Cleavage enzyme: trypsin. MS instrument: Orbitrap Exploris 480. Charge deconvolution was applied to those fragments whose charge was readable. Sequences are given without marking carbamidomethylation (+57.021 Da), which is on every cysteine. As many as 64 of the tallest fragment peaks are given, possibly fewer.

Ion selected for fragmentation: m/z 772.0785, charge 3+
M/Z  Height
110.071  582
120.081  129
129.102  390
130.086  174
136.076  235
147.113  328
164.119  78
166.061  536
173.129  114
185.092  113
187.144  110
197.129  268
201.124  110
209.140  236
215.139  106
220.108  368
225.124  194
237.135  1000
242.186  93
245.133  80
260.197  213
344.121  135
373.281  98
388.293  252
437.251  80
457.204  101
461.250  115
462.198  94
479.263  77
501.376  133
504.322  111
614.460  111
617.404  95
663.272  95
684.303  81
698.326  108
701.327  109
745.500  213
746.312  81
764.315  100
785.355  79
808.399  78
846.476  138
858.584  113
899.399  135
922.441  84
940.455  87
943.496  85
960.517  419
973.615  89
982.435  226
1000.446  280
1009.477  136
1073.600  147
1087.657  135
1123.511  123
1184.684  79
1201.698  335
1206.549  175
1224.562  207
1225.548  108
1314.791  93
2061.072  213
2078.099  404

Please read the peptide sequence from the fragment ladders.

In neutral form, the 3+ precursor at m/z 772.0785 has a mass of 2313.214 Da.

y ladder, starting at 19.018 for water plus a proton, read from the C-terminus:
y1 147.113: +128.095 = K
y2 260.197: +113.084 = L/I
y3 388.293: +128.096 = K
y4 501.376: +113.083 = L/I
y5 614.460: +113.084 = L/I
y6 745.500: +131.040 = M
y7 858.584: +113.084 = L/I
y8 973.615: +115.031 = D
y9 1087.657: +114.042 = N
y10 1201.698: +114.041 = N
y11 1314.791: +113.093 = L/I
y? 2078.099: +763.308 = a stretch that the mass alone does not identify
The whole peptide (MH+) lies 236.12 above the last y ion, matching perhaps H + V (order unknown)

b ions read from the N-terminal end; the starting point is a proton (1.007):
b2 237.135: +236.128 = perhaps H + V (order unknown)
b? 698.326: +461.191 = a stretch that the mass alone does not identify
b? 785.355: +87.029 = S
b? 899.399: +114.044 = N
b? 1000.446: +101.047 = T

These singly charged ions give only part of the sequence: [236.128 Da][461.191 Da]SNTLNNDLMLLKLK. L = Leu or Ile.

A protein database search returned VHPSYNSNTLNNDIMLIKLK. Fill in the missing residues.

236.128: VH, 236.127 by calculation
461.191: PSYN, 461.191 by calculation
The whole peptide comes to 2313.215 Da, against 2313.214 measured.

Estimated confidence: almost certain
Annotation: 147.11: y1, 260.20: y2, 388.29: y3, 501.38: y4, 614.46: y5, 745.50: y6, 858.58: y7, 973.62: y8, 1087.66: y9, 1201.70: y10, 1314.79: y11, 2078.10: y18, 237.14: b2, 698.33: b6, 785.36: b7, 899.40: b8, 1000.45: b9, 129.10: y1-H2O, 130.09: y1-NH3, 242.19: y2-H2O, 2061.07: y18-NH3, 982.44: b9-H2O, 209.14: a2, 185.09: internal PS, 187.14: internal TL-CO, 197.13: internal TL-H2O, 215.14: internal TL, 245.13: internal IM, 344.12: internal NND, 457.20: internal LNND, 462.20: internal PSYN, 663.27: internal PSYNSN, 110.07: immonium H, 136.08: immonium Y